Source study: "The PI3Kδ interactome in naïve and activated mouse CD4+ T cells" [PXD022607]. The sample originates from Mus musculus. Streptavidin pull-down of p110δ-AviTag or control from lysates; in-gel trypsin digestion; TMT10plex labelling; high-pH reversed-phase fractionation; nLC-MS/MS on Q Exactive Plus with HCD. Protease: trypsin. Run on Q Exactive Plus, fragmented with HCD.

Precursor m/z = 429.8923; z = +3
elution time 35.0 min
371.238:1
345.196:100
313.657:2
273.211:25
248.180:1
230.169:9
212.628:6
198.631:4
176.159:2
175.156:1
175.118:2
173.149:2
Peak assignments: y1 at 175.118, b1 2+ at 212.628, b3 2+ at 313.657, y3-CH4SO at 371.238, intact tag at 230.169
Best match: [+229.1629]-H[+57.0215]SDNIM[+15.9949]IR (confidence 0.40)